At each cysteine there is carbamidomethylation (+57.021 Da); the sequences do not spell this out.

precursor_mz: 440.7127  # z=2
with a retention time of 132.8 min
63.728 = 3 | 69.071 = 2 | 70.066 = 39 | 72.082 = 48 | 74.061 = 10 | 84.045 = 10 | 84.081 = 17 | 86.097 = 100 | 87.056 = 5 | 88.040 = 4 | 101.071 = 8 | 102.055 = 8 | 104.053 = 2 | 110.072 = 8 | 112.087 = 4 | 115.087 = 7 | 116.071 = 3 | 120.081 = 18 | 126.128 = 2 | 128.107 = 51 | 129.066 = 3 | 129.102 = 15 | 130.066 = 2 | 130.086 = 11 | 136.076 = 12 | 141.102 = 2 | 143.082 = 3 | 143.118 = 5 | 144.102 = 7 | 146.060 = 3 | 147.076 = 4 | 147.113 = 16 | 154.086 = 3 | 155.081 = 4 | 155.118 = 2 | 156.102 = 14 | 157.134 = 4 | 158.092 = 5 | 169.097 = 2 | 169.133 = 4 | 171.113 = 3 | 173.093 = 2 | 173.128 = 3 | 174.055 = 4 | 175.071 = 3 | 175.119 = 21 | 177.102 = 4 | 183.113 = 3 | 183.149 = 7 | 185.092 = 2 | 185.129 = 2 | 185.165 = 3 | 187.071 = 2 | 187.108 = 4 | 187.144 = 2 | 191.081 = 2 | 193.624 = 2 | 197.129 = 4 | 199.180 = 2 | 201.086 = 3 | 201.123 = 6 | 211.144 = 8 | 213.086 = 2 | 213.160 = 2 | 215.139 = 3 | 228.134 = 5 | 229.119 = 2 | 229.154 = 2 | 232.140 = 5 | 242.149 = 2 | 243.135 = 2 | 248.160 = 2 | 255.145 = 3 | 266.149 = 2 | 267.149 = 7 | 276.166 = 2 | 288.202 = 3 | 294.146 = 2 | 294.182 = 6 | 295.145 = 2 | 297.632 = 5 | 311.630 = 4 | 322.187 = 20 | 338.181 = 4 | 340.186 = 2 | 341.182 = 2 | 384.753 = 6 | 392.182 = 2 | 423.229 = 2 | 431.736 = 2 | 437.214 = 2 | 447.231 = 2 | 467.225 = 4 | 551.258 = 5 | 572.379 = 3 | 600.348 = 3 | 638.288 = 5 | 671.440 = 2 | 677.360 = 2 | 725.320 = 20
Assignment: (+42.01)-ISSNDFR - 0.99
Elemental formula: C37H57N11O14
Precursor error: +2.5 ppm
Share of listed intensity explained: 39%
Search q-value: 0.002
Measured neutral mass: 879.411 Da
Residues the ladder does not order: none
Peak identities: 86.097 immonium L/I | 128.107 a1 | 175.119 y1 | 725.320 y6 | 322.187 y2 | 120.081 immonium F | 156.102 b1 | 551.258 y4 | 158.092 y1-NH3 | 87.056 immonium N | 638.288 y5 | 88.040 immonium D | 112.087 immonium R-NH3 | 215.139 a2 | 243.135 b2 | 437.214 y3

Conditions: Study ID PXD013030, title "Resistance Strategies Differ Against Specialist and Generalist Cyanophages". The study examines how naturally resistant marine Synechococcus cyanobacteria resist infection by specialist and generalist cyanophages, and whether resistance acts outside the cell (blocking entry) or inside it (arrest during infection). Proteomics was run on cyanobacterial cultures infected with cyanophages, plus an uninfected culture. Protease for the digest: trypsin. Which instrument and fragmentation? Q Exactive and HCD.